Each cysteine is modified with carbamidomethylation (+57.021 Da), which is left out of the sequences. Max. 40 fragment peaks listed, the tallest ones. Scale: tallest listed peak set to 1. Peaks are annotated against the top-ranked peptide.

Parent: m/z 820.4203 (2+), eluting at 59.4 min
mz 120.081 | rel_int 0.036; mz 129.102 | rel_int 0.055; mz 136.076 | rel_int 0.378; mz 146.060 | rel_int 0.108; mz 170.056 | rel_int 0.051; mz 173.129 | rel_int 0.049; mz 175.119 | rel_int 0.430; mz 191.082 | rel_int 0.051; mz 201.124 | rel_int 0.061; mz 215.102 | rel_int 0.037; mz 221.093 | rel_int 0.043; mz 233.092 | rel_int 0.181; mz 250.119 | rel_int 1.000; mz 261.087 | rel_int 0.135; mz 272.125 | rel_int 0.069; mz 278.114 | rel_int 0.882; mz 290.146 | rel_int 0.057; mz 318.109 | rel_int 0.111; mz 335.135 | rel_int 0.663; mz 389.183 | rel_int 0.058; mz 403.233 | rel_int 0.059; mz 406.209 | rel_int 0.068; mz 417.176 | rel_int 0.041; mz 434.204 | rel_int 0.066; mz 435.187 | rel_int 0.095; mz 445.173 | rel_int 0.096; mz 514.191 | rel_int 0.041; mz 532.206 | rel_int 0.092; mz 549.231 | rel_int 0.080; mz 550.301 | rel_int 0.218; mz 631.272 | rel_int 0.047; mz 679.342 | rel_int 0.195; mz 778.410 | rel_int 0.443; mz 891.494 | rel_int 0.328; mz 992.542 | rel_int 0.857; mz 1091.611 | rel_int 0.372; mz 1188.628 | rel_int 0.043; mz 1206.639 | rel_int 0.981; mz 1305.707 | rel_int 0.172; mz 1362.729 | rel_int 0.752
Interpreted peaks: immonium F 120.08; immonium Y 136.08; internal-VT-CO 173.13; y1 175.12; internal-VT 201.12; internal-VD 215.10; internal-YG 221.09; a2 250.12; b2-NH3 261.09; internal-GVD 272.13; b2 278.11; y2 290.15; b3-NH3 318.11; b3 335.14; y3 403.23; a4 406.21; b4-NH3 417.18; b4 434.20; internal-YGVD 435.19; b5-NH3 532.21; b5 549.23; y4 550.30; b6-NH3 631.27; y5 679.34; y6 778.41; y7 891.49; y8 992.54; y9 1091.61; y10-H2O 1188.63; y10 1206.64; y11 1305.71; y12 1362.73
ID: NYGVDVTIVEFLDR 0.99
Backbone bonds with an ion: 12 of 13 | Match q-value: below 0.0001 | Source protein: Dihydrolipoyl dehydrogenase (lpd, Q0RJR2) | Protein's organism: Frankia alni | Observed mass: 1638.826 Da

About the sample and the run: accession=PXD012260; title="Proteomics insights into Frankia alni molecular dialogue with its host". Organism: Frankia alni ACN14a. Experimental condition: strain: ACN14a. For digestion, trypsin was used. Which instrument? Q Exactive.